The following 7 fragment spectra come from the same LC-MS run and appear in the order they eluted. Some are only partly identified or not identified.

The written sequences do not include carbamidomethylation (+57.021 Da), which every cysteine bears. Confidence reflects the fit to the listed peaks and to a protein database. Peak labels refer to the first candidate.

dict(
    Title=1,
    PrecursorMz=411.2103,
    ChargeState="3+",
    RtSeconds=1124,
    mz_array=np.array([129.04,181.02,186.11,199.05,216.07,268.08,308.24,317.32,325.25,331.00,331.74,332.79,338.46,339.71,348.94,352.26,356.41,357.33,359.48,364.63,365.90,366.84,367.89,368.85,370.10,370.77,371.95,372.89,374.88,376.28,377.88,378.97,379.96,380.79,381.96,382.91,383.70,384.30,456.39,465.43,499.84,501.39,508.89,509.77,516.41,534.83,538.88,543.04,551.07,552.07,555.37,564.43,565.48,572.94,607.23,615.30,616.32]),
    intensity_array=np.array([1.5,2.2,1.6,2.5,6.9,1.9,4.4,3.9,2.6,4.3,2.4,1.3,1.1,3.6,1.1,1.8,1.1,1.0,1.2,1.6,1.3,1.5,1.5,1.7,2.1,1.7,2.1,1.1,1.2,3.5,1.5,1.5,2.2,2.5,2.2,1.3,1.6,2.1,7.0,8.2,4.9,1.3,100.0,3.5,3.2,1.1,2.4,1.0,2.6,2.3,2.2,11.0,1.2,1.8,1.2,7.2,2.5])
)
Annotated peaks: 615.30: y5; 308.24: y5^2; 465.43: y8^2; 508.89: y9^2; 216.07: b2; 199.05: b2-17; 616.32: y5+i
Ranked matches:
  SQSEGKPELEK 85%
  anything else 15%
Mods: none; Precursor mass error: -0.1 ppm; Bonds covered: 3 of 10; Protein: Lon protease (lon, Q600B5)

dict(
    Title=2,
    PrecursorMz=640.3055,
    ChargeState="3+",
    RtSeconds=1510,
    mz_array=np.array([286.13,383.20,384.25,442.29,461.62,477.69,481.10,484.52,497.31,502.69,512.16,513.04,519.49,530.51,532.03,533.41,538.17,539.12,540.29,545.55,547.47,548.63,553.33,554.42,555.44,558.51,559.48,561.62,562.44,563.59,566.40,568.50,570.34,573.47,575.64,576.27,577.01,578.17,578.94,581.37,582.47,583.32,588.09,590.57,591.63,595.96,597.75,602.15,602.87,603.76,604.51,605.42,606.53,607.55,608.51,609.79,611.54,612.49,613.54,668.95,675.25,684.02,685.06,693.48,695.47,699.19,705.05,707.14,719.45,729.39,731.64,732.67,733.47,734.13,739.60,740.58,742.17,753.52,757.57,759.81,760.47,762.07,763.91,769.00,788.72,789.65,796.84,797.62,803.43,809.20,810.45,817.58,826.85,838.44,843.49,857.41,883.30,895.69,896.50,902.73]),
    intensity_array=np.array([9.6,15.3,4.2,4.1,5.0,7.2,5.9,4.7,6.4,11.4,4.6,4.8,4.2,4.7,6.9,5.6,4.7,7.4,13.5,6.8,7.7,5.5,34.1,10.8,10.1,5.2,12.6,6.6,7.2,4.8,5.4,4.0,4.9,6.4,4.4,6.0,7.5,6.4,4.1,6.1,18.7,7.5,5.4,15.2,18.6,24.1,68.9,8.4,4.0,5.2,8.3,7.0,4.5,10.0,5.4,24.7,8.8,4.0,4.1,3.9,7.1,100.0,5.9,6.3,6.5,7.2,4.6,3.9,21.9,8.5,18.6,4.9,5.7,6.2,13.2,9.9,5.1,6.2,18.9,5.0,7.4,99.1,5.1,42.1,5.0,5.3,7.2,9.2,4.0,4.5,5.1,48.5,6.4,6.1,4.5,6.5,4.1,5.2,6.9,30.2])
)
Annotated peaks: -
Ranked matches: not identified

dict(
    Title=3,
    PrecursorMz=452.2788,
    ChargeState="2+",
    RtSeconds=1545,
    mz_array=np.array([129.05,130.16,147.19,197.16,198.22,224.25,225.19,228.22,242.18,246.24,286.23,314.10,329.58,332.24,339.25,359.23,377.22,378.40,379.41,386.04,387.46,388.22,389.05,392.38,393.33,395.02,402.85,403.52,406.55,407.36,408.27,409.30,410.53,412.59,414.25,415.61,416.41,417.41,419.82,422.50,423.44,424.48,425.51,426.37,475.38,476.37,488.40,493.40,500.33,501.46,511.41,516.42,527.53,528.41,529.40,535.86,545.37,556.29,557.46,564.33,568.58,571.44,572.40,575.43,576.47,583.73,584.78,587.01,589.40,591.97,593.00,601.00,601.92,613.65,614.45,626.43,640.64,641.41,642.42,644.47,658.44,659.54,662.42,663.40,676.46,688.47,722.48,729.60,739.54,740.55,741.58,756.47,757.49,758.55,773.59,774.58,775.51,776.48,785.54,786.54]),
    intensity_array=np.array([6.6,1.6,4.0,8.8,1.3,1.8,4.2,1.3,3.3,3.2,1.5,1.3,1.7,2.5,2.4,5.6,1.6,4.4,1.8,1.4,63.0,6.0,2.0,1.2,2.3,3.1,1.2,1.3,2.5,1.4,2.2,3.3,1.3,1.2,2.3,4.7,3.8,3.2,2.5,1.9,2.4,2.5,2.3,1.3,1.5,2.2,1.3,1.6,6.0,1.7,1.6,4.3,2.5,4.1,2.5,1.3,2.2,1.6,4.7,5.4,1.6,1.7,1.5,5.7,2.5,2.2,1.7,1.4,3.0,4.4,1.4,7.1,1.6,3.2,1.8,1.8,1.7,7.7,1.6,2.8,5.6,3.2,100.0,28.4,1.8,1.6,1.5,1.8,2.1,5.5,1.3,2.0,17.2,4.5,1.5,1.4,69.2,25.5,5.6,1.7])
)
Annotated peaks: 147.19: y1; 246.24: y2; 359.23: y3; 575.43: y5; 662.42: y6; 775.51: y7; 242.18: b2; 545.37: b5; 658.44: b6; 757.49: b7; 557.46: y5-18; 644.47: y6-18; 225.19: b2-17; 641.41: b6-17; 739.54: b7-18; 740.55: b7-17; 576.47: y5+i; 642.42: b6-17+i; 663.40: y6+i; 741.58: b7-17+i; 776.48: y7+i
Ranked matches:
  KISSEIVK 98%
Mods: none; Precursor mass error: -0.7 ppm; Bonds covered: 6 of 7; Protein: P60-like lipoprotein (mhp364, Q600U0)

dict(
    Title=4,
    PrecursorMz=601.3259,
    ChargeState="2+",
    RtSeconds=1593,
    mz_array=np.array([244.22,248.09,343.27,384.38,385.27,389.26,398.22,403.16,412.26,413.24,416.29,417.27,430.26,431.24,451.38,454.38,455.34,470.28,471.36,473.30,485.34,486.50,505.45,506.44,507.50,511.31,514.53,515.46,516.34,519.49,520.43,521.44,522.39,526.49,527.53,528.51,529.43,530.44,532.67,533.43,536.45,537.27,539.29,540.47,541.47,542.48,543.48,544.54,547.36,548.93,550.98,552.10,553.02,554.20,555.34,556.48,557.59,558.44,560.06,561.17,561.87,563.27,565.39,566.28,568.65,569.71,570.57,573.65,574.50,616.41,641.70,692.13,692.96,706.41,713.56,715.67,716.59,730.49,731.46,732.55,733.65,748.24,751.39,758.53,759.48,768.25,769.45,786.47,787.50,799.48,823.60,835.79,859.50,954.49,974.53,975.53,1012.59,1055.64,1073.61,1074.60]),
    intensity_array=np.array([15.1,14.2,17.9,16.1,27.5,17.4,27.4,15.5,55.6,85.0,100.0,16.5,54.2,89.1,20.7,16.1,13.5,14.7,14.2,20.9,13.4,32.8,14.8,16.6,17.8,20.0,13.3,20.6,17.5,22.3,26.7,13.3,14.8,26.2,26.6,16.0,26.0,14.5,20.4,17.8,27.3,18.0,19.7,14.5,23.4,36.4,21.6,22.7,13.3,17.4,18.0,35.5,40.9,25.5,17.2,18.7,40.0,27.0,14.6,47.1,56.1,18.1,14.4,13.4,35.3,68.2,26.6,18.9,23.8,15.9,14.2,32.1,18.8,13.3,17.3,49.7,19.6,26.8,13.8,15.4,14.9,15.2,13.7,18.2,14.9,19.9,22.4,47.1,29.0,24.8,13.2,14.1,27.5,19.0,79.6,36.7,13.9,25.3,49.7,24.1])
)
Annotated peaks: 416.29: y4; 529.43: y5; 616.41: y6; 730.49: y7; 859.50: y8; 430.26: y8^2; 974.53: y9; 1073.61: y10; 343.27: b3; 786.47: b7; 954.49: b9; 1055.64: b10; 769.45: b7-17; 417.27: y4+i; 731.46: y7+i; 787.50: b7+i; 975.53: y9+i; 1074.60: y10+i
Ranked matches:
  KVDENSLPATK 98%
Mods: none; Precursor mass error: +1.9 ppm; Bonds covered: 9 of 10; Protein: PDxFFG protein (mhp165, Q601N7)

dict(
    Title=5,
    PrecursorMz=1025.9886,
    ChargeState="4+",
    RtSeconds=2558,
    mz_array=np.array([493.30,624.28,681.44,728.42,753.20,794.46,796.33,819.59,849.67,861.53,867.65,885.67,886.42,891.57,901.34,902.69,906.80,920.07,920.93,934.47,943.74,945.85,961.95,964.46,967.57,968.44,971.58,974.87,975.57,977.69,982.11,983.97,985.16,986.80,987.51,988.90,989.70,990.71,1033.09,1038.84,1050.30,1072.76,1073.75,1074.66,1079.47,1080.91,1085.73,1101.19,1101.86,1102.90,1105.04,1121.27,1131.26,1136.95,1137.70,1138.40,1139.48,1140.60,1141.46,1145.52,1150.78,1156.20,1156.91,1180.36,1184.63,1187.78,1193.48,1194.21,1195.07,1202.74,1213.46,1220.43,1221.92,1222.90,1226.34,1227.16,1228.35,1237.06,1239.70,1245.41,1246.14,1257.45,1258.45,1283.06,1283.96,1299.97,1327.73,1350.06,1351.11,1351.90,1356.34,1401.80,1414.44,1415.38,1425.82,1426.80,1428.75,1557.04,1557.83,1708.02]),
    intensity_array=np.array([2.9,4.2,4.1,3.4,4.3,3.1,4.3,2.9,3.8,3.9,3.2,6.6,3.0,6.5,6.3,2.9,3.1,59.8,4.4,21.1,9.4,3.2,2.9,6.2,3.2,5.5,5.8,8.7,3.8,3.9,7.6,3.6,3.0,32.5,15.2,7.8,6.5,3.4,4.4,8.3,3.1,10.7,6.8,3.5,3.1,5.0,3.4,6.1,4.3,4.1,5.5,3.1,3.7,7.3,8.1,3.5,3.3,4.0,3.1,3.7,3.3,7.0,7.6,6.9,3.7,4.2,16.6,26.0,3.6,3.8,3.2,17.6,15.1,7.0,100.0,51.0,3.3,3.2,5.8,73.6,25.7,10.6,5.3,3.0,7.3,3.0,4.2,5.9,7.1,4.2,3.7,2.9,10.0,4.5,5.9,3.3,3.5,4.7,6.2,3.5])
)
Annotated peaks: -
Ranked matches: unassigned

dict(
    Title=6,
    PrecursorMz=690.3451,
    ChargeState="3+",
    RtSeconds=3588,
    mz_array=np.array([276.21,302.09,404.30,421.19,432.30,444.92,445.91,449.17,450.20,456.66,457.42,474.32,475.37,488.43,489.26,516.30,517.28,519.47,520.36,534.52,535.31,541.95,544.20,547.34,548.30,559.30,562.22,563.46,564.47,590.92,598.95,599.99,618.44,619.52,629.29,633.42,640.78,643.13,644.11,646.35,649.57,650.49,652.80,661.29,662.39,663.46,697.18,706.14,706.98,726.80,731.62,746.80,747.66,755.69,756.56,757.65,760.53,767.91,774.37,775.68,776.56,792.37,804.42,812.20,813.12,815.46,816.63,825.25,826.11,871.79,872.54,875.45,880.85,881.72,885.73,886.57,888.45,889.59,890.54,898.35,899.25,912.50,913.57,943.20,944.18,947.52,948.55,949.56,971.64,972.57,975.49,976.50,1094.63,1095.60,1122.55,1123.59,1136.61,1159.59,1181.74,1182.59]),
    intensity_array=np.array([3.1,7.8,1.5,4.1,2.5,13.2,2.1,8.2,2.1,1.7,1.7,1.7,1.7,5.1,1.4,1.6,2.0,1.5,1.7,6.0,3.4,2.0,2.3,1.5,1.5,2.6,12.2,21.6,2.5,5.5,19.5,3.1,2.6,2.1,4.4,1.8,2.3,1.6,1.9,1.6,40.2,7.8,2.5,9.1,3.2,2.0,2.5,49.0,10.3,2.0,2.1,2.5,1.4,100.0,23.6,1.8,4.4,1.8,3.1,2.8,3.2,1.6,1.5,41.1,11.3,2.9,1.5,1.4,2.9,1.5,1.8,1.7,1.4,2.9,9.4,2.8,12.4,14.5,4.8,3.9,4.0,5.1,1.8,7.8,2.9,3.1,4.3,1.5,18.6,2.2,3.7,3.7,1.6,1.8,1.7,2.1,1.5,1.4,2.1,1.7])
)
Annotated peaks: 432.30: y3; 888.45: y7; 444.92: y7^2; 975.49: y8; 488.43: y8^2; 562.22: y9^2; 889.59: y15^2; 618.44: b5; 731.62: b6; 947.52: b8; 1181.74: b10; 774.37: y6-17; 1182.59: b10+i
Ranked matches:
  KYQVVISEFSPEDDKER 90%
Mods: none; Precursor mass error: +1.0 ppm; Bonds covered: 7 of 16; Protein: Uncharacterized protein (mhp493, Q600G2)

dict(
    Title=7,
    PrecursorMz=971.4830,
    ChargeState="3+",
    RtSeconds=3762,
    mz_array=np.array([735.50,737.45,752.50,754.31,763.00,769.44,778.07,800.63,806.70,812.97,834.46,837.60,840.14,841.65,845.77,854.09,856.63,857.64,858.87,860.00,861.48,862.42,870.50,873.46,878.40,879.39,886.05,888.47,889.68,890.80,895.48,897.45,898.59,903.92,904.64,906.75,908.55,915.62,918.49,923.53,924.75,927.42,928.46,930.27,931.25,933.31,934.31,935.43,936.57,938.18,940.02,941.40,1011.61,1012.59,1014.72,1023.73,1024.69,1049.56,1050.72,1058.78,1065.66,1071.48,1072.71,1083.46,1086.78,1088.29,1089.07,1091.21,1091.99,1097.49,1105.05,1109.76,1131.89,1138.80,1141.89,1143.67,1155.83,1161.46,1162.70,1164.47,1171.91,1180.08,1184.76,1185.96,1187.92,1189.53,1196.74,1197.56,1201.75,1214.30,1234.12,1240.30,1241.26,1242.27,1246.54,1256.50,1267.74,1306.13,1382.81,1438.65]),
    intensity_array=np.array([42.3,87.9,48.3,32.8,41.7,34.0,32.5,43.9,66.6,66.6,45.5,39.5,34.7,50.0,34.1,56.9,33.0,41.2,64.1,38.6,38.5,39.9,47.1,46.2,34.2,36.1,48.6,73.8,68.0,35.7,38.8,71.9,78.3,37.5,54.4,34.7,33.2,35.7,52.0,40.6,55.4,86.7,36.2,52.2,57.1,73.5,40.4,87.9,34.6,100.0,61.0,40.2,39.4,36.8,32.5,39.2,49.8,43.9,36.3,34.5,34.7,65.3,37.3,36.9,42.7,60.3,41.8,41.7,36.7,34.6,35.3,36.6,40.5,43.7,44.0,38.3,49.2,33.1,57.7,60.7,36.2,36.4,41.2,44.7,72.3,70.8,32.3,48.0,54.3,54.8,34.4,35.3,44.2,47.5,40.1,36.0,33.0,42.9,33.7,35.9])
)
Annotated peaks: -
Ranked matches: unidentified

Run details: The study covers Mesomycoplasma hyopneumoniae 232 and Mycoplasma feriruminatoris. Whole-proteome label-free shotgun comparison of a slow-growing mycoplasma (M. hyopneumoniae) and a fast-growing one (M. feriruminatoris) to study proteome features linked to growth rate. Cells of each species were grown in their own medium, lysed with urea or SDS buffer, with two biological replicates per condition and species. Conditions of this sample: strain: 232; material: cells; medium: Hayflick medium without glucose with 0.5% sodium pyruvate; time: 48 h growth. Proteins were digested with trypsin. MS instrument: LTQ Orbitrap Velos | fragmentation: CID. Fragment masses are of low resolution, good to about 0.5 m/z.